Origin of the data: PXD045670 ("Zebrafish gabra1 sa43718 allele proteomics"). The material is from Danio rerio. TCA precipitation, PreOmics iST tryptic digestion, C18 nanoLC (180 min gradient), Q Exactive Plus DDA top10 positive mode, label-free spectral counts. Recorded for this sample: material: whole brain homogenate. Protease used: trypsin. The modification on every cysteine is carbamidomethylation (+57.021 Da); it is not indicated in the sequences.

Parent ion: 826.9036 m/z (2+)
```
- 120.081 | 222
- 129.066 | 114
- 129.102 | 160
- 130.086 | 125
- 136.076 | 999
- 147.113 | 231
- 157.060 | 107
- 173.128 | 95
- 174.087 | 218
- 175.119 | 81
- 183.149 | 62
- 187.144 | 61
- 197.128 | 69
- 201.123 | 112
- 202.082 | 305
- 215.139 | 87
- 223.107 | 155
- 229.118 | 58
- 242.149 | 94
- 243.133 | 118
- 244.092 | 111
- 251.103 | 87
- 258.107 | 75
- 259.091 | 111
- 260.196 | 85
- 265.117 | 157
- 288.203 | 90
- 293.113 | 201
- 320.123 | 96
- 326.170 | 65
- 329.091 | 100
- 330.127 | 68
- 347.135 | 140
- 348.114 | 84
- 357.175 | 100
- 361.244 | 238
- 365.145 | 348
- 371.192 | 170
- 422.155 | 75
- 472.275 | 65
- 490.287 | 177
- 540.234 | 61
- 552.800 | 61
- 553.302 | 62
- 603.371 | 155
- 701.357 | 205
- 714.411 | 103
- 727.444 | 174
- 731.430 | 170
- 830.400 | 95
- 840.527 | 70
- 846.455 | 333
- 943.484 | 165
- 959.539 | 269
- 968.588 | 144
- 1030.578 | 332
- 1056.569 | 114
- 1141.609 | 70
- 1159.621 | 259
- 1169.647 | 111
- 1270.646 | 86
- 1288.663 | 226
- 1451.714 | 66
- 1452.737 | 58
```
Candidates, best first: {"NSYEEALDQLETLK": "50%", "NSYEEALDQLETIK": "50%"}
Assigned peaks (best match): {"y1": 147.113, "y2": 260.196, "y3": 361.244, "y4": 490.287, "y5": 603.371, "y6": 731.430, "y7": 846.455, "y8": 959.539, "y9": 1030.578, "y10": 1159.621, "y11": 1288.663, "y12": 1451.714, "b2": 202.082, "b3": 365.145, "y1-H2O": 129.102, "y1-NH3": 130.086, "y4-H2O": 472.275, "y10-H2O": 1141.609, "y11-H2O": 1270.646, "b3-H2O": 347.135, "b3-NH3": 348.114, "a2": 174.087, "int. TL-CO": 187.144, "int. TL-H2O": 197.128, "int. LD-CO": 201.123, "int. TL": 215.139, "int. SY-CO": 223.107, "int. LD": 229.118, "int. QL": 242.149, "int. DQ": 244.092, "int. SY": 251.103, "int. EE": 259.091, "int. YE-CO": 265.117, "int. YE": 293.113, "int. EEA": 330.127, "int. LDQ": 357.175, "int. YEE": 422.155, "imm(Y)": 136.076}
Apparently also in the isolation window: LEQILILEPSNDLR/2 at m/z 826.97, with y1 175.119, b2 243.133, y2 288.203, b3 371.192, y6 701.357, y7 830.400, y8 943.484, y9 1056.569, y10 1169.647